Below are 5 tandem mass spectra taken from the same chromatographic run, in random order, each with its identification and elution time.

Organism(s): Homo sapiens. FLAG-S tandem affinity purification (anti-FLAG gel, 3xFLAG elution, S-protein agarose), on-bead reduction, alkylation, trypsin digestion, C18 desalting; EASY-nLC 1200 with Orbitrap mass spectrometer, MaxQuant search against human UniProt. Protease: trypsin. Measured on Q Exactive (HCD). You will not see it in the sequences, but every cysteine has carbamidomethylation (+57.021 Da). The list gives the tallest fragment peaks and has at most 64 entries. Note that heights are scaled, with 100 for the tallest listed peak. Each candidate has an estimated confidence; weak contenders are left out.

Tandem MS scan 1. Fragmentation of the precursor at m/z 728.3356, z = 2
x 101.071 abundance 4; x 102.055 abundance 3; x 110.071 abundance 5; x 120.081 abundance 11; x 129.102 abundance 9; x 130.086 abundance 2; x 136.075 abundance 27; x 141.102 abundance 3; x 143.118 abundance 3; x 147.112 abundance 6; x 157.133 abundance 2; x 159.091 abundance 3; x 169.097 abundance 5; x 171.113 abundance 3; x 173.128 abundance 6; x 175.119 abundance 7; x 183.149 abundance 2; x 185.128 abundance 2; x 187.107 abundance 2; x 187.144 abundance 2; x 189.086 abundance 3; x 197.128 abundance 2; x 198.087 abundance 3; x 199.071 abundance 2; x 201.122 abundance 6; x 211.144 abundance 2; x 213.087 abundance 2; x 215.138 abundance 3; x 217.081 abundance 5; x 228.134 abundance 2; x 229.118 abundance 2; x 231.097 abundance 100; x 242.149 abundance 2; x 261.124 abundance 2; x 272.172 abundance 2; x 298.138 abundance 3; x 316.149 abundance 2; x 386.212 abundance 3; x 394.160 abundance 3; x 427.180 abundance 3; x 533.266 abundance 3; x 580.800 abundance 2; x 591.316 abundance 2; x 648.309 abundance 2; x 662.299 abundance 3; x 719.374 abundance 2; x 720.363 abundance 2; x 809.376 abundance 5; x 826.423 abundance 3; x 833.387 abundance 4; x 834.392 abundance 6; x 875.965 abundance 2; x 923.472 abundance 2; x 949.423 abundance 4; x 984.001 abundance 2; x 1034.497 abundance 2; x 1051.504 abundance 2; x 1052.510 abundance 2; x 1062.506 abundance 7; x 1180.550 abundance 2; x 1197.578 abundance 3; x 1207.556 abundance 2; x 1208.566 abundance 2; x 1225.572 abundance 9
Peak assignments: y2+ 231.097, y3+ 394.160, b5+ 591.316, b6+ 719.374, b7+ 834.392, b8+ 949.423, b9+ 1062.506, b10+ 1225.572, y2-H2O+ 213.087, b10-H2O+ 1207.556, a10+ 1197.578, int(DL-CO) 201.122, int(DL) 229.118, int(YP) 261.124, int(SDL-H2O) 298.138, int(SDL) 316.149, imm(Q) 101.071, imm(F) 120.081, imm(Y) 136.075, b10-H2O+ iso1 1208.566
Call: KSDLFQDDLYPD, probability 99%
Recorded at 67.0 min

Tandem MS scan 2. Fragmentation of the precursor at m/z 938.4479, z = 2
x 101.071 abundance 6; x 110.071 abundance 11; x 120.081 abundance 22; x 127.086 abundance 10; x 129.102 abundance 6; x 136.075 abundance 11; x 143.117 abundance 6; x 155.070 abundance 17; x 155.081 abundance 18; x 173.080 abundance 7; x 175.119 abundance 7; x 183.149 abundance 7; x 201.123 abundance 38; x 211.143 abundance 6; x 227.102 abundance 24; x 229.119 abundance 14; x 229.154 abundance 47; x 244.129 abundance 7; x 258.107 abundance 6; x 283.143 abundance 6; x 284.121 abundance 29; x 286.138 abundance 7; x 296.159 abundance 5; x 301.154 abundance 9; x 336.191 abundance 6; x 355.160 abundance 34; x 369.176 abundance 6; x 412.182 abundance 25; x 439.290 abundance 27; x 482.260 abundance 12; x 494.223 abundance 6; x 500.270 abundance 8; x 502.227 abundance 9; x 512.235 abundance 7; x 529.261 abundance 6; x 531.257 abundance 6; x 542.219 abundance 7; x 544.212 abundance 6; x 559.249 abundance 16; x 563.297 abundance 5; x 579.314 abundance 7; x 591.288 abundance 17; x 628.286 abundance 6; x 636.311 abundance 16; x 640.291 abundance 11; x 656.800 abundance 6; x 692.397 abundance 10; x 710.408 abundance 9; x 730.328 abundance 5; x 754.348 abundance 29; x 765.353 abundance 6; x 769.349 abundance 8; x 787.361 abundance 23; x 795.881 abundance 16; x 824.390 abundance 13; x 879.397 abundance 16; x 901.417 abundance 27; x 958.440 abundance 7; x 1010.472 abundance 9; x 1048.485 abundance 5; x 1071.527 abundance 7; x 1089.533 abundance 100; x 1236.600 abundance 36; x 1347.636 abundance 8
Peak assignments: y3+ 336.191, y5+ 636.311, y6+ 765.353, y7+ 879.397, y9+ 1089.533, y10+ 1236.600, y13++ 795.881, y14++ 824.390, b2+ 229.119, b3+ 286.138, b5+ 512.235, b6+ 640.291, b7+ 787.361, y9-H2O+ 1071.527, y11-NH3+ 1347.636, b5-H2O+ 494.223, b7-H2O+ 769.349, a2+ 201.123, int(GP-CO) 127.086, int(GP) 155.081, int(PI-CO) 183.149, int(PI) 211.143, int(PE) 227.102, int(EQ) 258.107, int(GPE) 284.121, int(PEQ) 355.160, int(GPEQ) 412.182, int(PEQF) 502.227, int(NEHY) 544.212, int(PINEH) 591.288, int(PINEHY) 754.348, imm(Q) 101.071, imm(H) 110.071, imm(F) 120.081, imm(Y) 136.075
Call: DIGPEQFPINEHYFGL, probability 99%
Recorded at 81.7 min

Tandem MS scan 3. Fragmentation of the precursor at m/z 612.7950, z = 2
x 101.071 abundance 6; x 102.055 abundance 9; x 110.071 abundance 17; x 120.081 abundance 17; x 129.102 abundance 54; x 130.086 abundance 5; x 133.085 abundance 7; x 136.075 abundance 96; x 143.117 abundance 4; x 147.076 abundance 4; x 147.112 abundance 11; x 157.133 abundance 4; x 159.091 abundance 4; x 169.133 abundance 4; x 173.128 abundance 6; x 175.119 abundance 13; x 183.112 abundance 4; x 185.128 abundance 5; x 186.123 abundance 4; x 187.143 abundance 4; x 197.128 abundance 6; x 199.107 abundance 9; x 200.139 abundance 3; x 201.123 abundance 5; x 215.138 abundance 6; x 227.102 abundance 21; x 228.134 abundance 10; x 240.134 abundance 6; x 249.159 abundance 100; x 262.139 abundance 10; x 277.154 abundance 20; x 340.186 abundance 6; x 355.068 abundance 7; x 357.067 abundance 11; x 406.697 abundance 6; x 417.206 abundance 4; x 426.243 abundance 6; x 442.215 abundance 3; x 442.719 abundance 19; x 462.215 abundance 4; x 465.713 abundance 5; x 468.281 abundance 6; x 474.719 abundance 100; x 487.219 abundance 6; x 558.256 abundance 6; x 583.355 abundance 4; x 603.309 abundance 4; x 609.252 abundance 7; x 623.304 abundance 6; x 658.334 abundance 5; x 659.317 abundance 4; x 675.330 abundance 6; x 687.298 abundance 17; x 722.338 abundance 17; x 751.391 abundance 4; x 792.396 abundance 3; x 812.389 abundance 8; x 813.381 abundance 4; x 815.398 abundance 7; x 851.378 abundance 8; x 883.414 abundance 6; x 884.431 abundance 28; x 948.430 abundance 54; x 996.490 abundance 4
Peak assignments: y2+ 262.139, y4+ 462.215, y5+ 609.252, y6+ 722.338, y7+ 851.378, y8+ 948.430, y8++ 474.719, b2+ 277.154, y6-CH4SO+ 658.334, y8-CH4SO+ 884.431, y8-CH4SO++ 442.719, y8-H2O++ 465.713, a2+ 249.159, int(PE-CO) 199.107, int(PE) 227.102, int(LPE) 340.186, int(PELM(+15.99)) 487.219, int(PELM(+15.99)A) 558.256, int(PELM(+15.99)AE) 687.298, imm(E) 102.055, imm(Y) 136.075
Call: YLPELM(+15.99)AEKD, probability 99%
Recorded at 50.1 min

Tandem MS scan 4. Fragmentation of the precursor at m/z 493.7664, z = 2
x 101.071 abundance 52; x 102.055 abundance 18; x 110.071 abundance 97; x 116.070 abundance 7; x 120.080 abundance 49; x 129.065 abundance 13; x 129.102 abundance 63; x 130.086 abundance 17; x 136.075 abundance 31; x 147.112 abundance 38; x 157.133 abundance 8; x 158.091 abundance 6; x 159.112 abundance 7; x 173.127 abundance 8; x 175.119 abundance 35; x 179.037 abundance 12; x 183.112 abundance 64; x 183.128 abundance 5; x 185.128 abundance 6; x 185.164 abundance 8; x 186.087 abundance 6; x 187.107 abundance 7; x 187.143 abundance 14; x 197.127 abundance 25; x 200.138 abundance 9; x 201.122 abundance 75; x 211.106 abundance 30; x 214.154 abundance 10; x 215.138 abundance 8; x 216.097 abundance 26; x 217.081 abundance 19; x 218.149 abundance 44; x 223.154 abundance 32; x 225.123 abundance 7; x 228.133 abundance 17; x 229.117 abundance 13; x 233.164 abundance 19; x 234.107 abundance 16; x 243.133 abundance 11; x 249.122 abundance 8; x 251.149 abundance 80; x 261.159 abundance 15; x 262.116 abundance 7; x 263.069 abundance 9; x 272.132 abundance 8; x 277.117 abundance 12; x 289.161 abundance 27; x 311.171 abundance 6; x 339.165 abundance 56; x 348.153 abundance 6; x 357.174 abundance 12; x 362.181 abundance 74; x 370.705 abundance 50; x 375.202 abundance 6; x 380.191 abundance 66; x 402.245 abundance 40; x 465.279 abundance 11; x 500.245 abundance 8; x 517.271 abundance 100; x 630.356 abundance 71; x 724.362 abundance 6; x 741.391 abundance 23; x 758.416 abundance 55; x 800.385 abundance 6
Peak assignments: y1+ 147.112, y2+ 261.159, y4+ 517.271, y5+ 630.356, y6+ 758.416, b2+ 229.117, b3+ 357.174, y1-H2O+ 129.102, y1-NH3+ 130.086, y4-NH3+ 500.245, y6-NH3+ 741.391, b2-H2O+ 211.106, b3-H2O+ 339.165, a1+ 102.055, a2+ 201.122, imm(Q) 101.071
Call: EVQLQQNK, probability 99%
Recorded at 42.6 min

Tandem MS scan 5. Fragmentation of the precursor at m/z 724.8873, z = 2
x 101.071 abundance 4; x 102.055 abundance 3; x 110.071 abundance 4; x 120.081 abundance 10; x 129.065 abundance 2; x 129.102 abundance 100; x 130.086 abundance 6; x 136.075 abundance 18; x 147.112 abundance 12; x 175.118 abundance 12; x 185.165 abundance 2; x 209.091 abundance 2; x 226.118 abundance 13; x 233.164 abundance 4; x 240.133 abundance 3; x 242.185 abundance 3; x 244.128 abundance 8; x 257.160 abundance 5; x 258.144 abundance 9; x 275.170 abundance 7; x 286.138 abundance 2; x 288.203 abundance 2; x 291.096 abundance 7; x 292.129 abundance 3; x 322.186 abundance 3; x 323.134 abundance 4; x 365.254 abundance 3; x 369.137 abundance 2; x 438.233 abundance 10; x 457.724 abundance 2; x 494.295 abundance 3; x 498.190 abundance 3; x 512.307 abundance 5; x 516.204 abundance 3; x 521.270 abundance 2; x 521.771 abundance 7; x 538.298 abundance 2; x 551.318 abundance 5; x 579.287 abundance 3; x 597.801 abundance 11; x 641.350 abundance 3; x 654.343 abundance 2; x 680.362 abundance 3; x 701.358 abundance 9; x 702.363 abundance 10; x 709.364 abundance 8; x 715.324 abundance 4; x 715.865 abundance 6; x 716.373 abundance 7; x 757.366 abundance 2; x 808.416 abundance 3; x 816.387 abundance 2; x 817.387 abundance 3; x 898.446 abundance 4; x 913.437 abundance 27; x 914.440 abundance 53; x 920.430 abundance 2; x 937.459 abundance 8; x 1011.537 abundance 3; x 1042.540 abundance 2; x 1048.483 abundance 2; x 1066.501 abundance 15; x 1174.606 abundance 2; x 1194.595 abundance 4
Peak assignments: y1+ 147.112, y2+ 275.170, y3+ 438.233, y4+ 551.318, y5+ 680.362, y6+ 808.416, y7+ 937.459, y8+ 1066.501, y9+ 1194.595, y9++ 597.801, y10++ 654.343, b4+ 512.307, b5+ 641.350, b7+ 898.446, b8+ 1011.537, y1-H2O+ 129.102, y1-NH3+ 130.086, y2-H2O+ 257.160, y2-NH3+ 258.144, y7-NH3+ 920.430, y8-H2O+ 1048.483, b3-H2O+ 365.254, b4-H2O+ 494.295, b9-NH3++ 579.287, precursor-NH3++ 716.373, imm(Q) 101.071, imm(E) 102.055, imm(Y) 136.075
Call: (+27.99)-ILKEEQELYQK, probability 90%
Recorded at 64.5 min